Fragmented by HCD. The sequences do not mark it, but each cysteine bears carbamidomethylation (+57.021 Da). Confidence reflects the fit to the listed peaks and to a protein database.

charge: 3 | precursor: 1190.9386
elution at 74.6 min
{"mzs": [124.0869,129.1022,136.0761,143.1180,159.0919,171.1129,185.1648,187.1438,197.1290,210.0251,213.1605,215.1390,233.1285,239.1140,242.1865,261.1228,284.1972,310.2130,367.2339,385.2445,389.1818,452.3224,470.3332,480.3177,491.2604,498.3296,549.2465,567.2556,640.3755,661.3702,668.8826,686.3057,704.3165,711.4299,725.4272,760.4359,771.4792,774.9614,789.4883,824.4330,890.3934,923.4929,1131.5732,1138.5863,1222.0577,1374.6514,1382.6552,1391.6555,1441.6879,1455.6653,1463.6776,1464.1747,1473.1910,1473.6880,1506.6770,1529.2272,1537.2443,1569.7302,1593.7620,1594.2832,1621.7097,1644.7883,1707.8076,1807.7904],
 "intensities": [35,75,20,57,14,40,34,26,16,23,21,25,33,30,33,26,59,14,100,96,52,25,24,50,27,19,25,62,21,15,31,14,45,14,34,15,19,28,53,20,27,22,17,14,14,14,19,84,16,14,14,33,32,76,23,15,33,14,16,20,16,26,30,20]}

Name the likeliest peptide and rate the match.
1. GILTLKYPIEHGIITNWDDMEKIWHHTFY, firm, 99%

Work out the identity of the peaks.
Y immonium 136.0761, a2 143.1180, W immonium 159.0919, b2 171.1129, internal LT-28 187.1438, internal LT-18 197.1290, internal LT 215.1390, internal YP-28 233.1285, internal HT 239.1140, internal LK 242.1865, internal YP 261.1228, b3 284.1972, b4-18 367.2339, b4 385.2445, a5 470.3332, b5-18 480.3177, b5 498.3296, y4-18 549.2465, y4 567.2556, y5-18 686.3057, y5 704.3165, b7-18 771.4792, b14^2 774.9614, b7 789.4883, y6 890.3934, y8 1131.5732, y19^2 1222.0577, y22-18^2 1382.6552, y10 1391.6555, y23-18^2 1464.1747, y23^2 1473.1910, y23^2+i 1473.6880, y11 1506.6770, y24^2 1537.2443, y12 1621.7097, y13 1807.7904